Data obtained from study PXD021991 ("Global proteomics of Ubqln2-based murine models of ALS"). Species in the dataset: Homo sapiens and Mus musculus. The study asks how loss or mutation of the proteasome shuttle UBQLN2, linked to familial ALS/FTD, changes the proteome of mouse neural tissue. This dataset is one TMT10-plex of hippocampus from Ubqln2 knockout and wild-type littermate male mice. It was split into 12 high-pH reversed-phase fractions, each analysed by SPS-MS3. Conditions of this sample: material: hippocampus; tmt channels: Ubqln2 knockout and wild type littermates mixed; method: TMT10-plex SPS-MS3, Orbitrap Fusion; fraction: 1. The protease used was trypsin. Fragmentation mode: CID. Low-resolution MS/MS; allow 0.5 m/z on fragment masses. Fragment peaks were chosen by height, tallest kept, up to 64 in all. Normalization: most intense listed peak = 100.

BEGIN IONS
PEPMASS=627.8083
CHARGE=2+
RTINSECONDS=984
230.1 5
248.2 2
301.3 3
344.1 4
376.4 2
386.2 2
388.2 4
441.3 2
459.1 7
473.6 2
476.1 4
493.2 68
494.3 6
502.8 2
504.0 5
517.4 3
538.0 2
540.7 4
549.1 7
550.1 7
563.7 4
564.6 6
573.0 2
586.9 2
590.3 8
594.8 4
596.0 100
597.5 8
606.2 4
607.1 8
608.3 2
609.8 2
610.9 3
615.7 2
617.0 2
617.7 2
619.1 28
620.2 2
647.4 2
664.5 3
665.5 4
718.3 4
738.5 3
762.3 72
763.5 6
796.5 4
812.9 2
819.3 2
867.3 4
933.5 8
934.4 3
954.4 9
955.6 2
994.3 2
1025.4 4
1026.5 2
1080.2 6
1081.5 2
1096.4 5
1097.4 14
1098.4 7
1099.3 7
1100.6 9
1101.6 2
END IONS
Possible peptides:
#1 [+229.1629]-ASAMGDGNFR, 99%
PTMs: a TMT 6/10/11-plex tag on the N-terminus | Elemental formula: C49[13C]4H84N15[15N]O17S | Intensity explained: 44% | Bonds covered: 6 of 9 | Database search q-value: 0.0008 | From protein: C2 domain-containing protein 5 (C2cd5, Q7TPS5) | Location: 868-877 | Taxon: Mus musculus | Order taken from the database: A3-M4, G5-D6, F9-R10
Annotation: 301.3 [b1], 388.2 [b2], 441.3 [b3-H2O], 493.2 [y4], 494.3 [y4 M+1], 590.3 [b4], 619.1 [precursor-H2O(2+)], 762.3 [b6], 763.5 [b6 M+1], 819.3 [b7], 867.3 [y8], 933.5 [b8], 934.4 [b8 M+1], 954.4 [y9], 955.6 [y9 M+1]